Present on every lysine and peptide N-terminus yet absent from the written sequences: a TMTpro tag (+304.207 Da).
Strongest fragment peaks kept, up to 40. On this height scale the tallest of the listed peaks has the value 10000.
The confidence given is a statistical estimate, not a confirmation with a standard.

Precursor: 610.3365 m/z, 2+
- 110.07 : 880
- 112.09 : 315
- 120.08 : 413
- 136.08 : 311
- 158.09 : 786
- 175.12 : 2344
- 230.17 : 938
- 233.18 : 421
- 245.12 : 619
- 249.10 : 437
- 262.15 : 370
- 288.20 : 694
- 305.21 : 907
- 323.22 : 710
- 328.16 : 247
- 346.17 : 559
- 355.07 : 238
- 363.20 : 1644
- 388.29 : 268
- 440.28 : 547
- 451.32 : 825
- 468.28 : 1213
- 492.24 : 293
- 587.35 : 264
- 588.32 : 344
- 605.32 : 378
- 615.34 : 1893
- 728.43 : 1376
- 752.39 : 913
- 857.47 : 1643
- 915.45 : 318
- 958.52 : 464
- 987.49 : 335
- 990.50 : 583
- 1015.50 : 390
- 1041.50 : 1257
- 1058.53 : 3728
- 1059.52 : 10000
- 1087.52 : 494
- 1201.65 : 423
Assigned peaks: y1+ (175.12), y2+ (262.15), y3+ (363.20), y4+ (492.24), y5+ (605.32), y6+ (752.39), b1+ (468.28), b2+ (615.34), b3+ (728.43), b4+ (857.47), b5+ (958.52), y1-NH3+ (158.09), y2-NH3+ (245.12), y3-NH3+ (346.17), a1+ (440.28), a2+ (587.35), Imm-R-NH3 (112.09), Imm-F (120.08), Imm-Y (136.08), cleaved tag (305.21)
Best match: YFLETSR (99%)
Molecular formula: C50[13C]7H87N11[15N]2O16
Error: +1.2 ppm
Share of listed intensity explained: 42%
Organism: Mus musculus
Order not shown by the fragments: none

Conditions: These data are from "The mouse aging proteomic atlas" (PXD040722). Sampled organism(s): Mus musculus. Sample details: strain: C57BL/6J; genotype: wild type; mixed in run: ages 6, 15, 24 and 30 months. Digestion: trypsin. Spectra from Orbitrap Fusion Lumos.